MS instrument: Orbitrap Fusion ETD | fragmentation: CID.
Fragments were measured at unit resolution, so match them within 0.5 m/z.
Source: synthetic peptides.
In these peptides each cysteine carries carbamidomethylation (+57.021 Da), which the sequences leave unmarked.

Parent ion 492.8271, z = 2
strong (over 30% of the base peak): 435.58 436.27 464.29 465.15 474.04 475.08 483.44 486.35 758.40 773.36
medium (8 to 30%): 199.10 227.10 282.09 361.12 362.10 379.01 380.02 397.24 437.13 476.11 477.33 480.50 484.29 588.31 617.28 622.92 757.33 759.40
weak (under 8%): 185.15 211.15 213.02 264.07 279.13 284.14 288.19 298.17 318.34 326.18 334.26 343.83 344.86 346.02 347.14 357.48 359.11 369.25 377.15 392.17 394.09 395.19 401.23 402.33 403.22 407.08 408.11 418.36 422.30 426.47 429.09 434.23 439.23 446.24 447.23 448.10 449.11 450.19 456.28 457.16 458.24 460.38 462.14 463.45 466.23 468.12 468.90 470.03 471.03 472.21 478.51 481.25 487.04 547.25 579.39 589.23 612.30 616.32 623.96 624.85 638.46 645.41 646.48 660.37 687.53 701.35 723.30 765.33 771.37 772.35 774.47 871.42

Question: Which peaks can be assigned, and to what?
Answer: {"y3 +SIK": 347.14, "y5 +IQ": 588.31, "y6 +L": 701.35, "y7 +G": 758.40, "y7²⁺": 380.02, "y8 +L": 871.42, "y8²⁺": 436.27, "b2 +IL": 227.10, "b3 +G": 284.14, "b4 +L": 397.24, "a2": 199.10, "precursor-H2O²⁺": 483.44, "y5 M+1": 589.23, "y7 M+1": 759.40}

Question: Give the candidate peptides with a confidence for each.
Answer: ILGLIQSIK
Confidence: 99%